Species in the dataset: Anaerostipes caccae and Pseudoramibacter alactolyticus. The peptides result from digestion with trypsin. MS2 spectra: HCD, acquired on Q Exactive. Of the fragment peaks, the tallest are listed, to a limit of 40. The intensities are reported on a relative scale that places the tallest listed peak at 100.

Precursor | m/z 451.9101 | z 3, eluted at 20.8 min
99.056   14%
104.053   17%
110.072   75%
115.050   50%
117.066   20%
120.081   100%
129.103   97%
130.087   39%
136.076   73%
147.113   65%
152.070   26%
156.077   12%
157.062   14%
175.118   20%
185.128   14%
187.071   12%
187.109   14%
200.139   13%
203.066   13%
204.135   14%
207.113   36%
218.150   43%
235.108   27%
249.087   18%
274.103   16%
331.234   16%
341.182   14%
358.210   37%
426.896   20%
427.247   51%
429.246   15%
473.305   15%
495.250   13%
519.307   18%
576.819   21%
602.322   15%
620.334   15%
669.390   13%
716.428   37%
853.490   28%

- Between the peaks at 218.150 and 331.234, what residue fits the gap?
  The separation is 113.084, consistent with leucine or isoleucine (L/I) at residue mass 113.084.

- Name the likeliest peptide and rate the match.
  GGSDAIHSNLAIAK
Confidence in the match: 99%
Close rivals: none in contention

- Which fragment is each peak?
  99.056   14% [?]
104.053   17% [?]
110.072   75% [imm H]
115.050   50% [b2]
117.066   20% [?]
120.081   100% [?]
129.103   97% [y1-H2O]
130.087   39% [y1-NH3]
136.076   73% [?]
147.113   65% [y1]
152.070   26% [?]
156.077   12% [?]
157.062   14% [?]
175.118   20% [?]
185.128   14% [?]
187.071   12% [?]
187.109   14% [?]
200.139   13% [y2-H2O]
203.066   13% [?]
204.135   14% [?]
207.113   36% [?]
218.150   43% [y2]
235.108   27% [?]
249.087   18% [?]
274.103   16% [internal SDA]
331.234   16% [y3]
341.182   14% [?]
358.210   37% [?]
426.896   20% [?]
427.247   51% [y8²⁺]
429.246   15% [?]
473.305   15% [?]
495.250   13% [?]
519.307   18% [y10²⁺]
576.819   21% [y11²⁺]
602.322   15% [?]
620.334   15% [y12²⁺]
669.390   13% [?]
716.428   37% [y7]
853.490   28% [y8]

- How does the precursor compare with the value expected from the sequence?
  The calculated m/z comes out at 451.9089, for an error of +2.7 ppm.

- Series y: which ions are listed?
  y1, y2, y3, y7, y8, y10, y11 and y12.